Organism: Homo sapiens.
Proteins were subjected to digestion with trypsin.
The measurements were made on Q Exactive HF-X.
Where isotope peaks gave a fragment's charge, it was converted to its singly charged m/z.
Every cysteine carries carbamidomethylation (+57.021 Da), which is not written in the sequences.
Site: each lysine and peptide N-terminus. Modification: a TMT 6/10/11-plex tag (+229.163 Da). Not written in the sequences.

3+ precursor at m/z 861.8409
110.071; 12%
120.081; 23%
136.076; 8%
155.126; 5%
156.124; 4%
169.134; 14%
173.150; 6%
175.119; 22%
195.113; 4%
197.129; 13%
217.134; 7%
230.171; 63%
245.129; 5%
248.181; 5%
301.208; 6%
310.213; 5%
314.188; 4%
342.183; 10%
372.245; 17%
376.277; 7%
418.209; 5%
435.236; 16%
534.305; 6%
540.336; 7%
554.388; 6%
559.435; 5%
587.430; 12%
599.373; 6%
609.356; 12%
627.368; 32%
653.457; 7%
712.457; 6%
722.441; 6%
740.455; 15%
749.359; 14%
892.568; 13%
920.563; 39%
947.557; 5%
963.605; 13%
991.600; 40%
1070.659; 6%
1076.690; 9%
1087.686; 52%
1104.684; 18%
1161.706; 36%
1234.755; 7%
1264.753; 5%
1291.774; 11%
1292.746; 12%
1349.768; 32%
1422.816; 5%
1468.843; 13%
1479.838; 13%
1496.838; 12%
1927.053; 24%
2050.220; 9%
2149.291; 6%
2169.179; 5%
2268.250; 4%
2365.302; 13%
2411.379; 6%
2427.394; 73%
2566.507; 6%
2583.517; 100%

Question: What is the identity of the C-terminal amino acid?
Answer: Arginine, symbol R.

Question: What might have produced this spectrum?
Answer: KFGEAIGMGFPVKVPYR 0.99

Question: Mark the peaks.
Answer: 120.081 [immonium F], 136.076 [immonium Y], 169.134 [internal PV-CO], 175.119 [y1], 197.129 [internal PV], 217.134 [internal FP-CO], 230.171 [cleaved tag], 245.129 [internal FP], 418.209 [y3-NH3], 435.236 [y3], 534.305 [y4], 554.388 [internal PVK], 559.435 [a1], 587.430 [b1], 653.457 [internal PVKV], 892.568 [a4], 920.563 [b4], 963.605 [a5], 991.600 [b5], 1070.659 [y7-NH3], 1076.690 [a6], 1087.686 [y7], 1104.684 [b6], 1161.706 [b7], 1234.755 [y8], 1264.753 [a8], 1291.774 [y9], 1292.746 [b8], 1349.768 [b9], 1422.816 [y10], 1468.843 [a10], 1479.838 [y11], 1496.838 [b10], 2050.220 [b13], 2149.291 [b14], 2583.517 [prec]

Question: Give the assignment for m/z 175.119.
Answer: At m/z 175.119: y1, corresponding to the last residue (R), charge 1+.

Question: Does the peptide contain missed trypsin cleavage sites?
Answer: Missed after K1 and K13; count 2.

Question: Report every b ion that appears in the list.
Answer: b1, b4, b5, b6, b7, b8, b9, b10, b13 and b14.